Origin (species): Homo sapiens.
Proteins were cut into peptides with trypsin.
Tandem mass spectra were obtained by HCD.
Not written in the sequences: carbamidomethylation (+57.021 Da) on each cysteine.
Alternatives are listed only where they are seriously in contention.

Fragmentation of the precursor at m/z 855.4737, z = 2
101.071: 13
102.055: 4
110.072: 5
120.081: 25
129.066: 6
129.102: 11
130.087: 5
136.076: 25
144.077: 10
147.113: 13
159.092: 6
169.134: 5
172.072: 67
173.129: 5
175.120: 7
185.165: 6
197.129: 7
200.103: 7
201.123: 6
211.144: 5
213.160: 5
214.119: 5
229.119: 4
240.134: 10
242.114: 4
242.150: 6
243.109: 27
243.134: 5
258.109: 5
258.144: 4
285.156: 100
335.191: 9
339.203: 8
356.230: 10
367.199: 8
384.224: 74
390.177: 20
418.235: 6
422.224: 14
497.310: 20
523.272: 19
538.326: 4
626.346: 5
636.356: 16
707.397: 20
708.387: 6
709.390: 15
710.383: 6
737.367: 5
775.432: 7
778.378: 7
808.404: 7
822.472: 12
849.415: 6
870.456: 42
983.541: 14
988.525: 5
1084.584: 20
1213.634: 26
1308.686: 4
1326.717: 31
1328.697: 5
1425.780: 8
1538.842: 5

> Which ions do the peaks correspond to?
{"147.113": "y1 +K", "335.191": "y3 +ST", "422.224": "y4 +S", "523.272": "y5 +T", "636.356": "y6 +L", "707.397": "y7 +A", "870.456": "y8 +Y", "983.541": "y9 +L", "1084.584": "y10 +T", "1213.634": "y11 +E", "1326.717": "y12 +L", "1425.780": "y13 +V", "172.072": "b1 +[Carbamyl]-Q", "285.156": "b2 +L", "384.224": "b3 +V", "497.310": "b4 +L", "626.346": "b5 +E", "129.102": "y1-H2O", "130.087": "y1-NH3", "367.199": "b3-NH3", "709.390": "b6-H2O", "822.472": "b7-H2O", "144.077": "a1", "356.230": "a3", "185.165": "int(LV-CO)", "213.160": "int(LV)", "243.134": "int(LE)", "101.071": "imm Q", "102.055": "imm E", "136.076": "imm Y"}

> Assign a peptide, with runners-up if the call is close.
[Carbamyl]-QLVLETLYALTSSTK (confidence 0.99)

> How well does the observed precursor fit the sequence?
From the calculated m/z, 855.4696, an error of +4.8 ppm follows.

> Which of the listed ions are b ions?
b1, b2, b3, b4 and b5.

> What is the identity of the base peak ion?
The signal at m/z 285.156 is annotated b2: the first 2 residues (QL), charge 1+.